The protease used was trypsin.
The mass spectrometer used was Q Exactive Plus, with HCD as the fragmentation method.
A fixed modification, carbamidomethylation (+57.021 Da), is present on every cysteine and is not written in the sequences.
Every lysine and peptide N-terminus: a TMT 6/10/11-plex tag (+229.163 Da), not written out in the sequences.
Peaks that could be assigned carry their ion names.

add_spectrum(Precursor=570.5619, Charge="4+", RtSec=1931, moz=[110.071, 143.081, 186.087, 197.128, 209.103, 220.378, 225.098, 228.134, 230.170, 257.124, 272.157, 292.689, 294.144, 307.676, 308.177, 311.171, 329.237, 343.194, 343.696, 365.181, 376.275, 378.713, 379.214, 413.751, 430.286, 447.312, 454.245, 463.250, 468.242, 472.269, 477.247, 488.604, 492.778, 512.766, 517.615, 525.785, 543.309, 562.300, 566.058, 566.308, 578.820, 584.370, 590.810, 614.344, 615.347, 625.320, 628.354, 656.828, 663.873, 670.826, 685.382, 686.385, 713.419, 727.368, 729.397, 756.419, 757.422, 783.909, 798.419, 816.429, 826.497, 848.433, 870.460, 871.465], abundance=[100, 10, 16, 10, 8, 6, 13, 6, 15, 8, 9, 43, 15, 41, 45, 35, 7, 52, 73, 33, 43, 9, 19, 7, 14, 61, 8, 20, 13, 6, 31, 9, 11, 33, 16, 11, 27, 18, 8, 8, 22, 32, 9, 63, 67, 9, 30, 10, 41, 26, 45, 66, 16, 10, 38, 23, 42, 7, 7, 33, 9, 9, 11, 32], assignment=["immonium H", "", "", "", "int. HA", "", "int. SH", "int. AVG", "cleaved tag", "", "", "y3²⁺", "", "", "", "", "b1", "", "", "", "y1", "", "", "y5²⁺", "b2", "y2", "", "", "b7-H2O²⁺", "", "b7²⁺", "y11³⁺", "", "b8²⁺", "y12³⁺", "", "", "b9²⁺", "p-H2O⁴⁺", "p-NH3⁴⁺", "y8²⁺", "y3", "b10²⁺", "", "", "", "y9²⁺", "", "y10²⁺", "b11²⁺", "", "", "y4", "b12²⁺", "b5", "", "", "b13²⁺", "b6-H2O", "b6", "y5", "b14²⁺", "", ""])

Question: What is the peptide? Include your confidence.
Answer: VTPSDSHAVGCILEHAK
P(correct): 0.99

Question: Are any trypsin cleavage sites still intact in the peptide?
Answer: It has none.